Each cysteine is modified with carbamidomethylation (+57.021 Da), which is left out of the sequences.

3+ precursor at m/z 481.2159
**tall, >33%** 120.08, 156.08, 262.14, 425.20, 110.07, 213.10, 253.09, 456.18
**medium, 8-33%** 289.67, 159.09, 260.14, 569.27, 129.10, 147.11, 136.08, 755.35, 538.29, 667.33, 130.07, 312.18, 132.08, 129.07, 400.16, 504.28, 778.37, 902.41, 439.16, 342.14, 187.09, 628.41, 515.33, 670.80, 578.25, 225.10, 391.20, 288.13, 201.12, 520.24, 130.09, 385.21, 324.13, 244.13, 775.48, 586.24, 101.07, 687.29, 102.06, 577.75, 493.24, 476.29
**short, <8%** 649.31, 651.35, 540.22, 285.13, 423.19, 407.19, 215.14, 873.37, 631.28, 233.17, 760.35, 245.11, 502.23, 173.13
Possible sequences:
  TWDHFWLNEGH | 99%
Mods: none; Elemental formula: C68H84N18O18; Precursor mass error: +3.3 ppm; Protein's organism: Homo sapiens; Observed mass: 1440.626 Da; Order taken from the database: none
Fragment matches:
  156.08 y1+
  213.10 y2+
  342.14 y3+
  456.18 y4+
  569.27 y5+
  285.13 y5++
  755.35 y6+
  902.41 y7+
  520.24 y8++
  577.75 y9++
  670.80 y10++
  288.13 b2+
  540.22 b4+
  687.29 b5+
  873.37 b6+
  324.13 y3-H2O+
  260.14 a2+
  225.10 internal DH-CO
  253.09 internal DH
  400.16 internal DHF
  586.24 internal WDHF
  102.06 immonium E
  110.07 immonium H
  120.08 immonium F
  159.09 immonium W
  578.25 y9++ isotope

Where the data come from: The analysed material came from Homo sapiens. Proteome characterization of gland-confined prostate tumors and adjacent non-malignant prostate tissue from formalin-fixed paraffin-embedded radical prostatectomy specimens. Each tissue extract was quantified against a super-SILAC spike-in standard and fractionated by strong anion exchange into six fractions. This part of the dataset holds six tissue samples. Conditions of this sample: material: FFPE prostate tissue; extract: whole cell protein extract; method: super-SILAC spike-in, SAX fractionation, Q Exactive. Fragmentation mode: HCD.